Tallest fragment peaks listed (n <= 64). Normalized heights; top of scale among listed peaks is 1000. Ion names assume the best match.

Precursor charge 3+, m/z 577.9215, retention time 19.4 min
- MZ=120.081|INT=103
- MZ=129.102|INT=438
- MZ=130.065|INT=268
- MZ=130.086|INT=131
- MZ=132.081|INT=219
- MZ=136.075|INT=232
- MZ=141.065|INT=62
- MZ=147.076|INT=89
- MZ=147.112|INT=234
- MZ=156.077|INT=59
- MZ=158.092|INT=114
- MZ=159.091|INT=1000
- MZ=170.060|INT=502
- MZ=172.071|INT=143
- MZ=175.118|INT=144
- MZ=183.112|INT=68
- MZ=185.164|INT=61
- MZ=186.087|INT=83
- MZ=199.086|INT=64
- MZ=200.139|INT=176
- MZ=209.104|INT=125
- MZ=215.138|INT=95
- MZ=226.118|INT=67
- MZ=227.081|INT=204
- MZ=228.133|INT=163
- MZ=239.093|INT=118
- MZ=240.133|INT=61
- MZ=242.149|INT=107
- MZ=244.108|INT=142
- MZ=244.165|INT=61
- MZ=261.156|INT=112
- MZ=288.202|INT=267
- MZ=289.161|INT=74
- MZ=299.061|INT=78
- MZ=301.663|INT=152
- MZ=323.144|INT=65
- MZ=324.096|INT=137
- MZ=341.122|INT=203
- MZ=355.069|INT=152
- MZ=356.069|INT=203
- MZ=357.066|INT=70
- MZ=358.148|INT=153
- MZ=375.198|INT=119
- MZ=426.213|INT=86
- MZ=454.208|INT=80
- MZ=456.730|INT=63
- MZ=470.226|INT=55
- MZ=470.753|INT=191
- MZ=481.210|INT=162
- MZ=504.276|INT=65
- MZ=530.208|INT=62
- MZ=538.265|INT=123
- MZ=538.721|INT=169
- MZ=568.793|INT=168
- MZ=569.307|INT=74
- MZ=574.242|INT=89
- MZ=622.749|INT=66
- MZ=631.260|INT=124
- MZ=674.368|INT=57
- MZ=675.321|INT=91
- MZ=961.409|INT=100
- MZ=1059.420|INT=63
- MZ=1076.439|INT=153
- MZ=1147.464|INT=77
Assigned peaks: 147.112 -> y1 +K, 261.156 -> y2 +N, 375.198 -> y3 +N, 538.265 -> y4 +Y, 675.321 -> y5 +H, 961.409 -> y8 +GND, 481.210 -> y8^2, 1076.439 -> y9 +N(+0.98), 538.721 -> y9^2, 1147.464 -> y10 +A, 574.242 -> y10^2, 631.260 -> y11^2 +N, 244.108 -> b2 +WG, 358.148 -> b3 +N, 129.102 -> y1-18, 130.086 -> y1-17, 1059.420 -> y9-17, 530.208 -> y9-17^2, 622.749 -> y11-17^2, 341.122 -> b3-17, 454.208 -> b4-17, 136.075 -> imm(Y), 159.091 -> imm(W)
Suggested sequence: WGNINAN(+0.98)GNDHYNNK
Match probability: 0.99
Modified residues: deamidation on N7
Molecular formula: C73H102N24O26
Monoisotopic mass: 1730.7397 Da
Precursor error: +1.7 ppm
Matched intensity: 45%
Backbone bonds with an ion: 11 of 14
Precursor neutral mass: 1730.743 Da
Residues whose order the peaks leave open: W1-G2, G8-D10

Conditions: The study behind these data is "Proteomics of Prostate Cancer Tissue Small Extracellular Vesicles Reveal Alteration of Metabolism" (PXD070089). Organism(s): Mus musculus. sEVs isolated by ultracentrifugation with an iodixanol cushion; urea lysis, reduction and alkylation, acetone precipitation, trypsin digestion, C18 desalting; label-free LC-MS/MS on a Q Exactive HF. Sample conditions: material: prostate tissue small extracellular vesicles; extract: ultracentrifugation with iodixanol density cushion. Digestion enzyme: trypsin. Tandem mass spectra were obtained on Q Exactive HF by means of HCD fragmentation.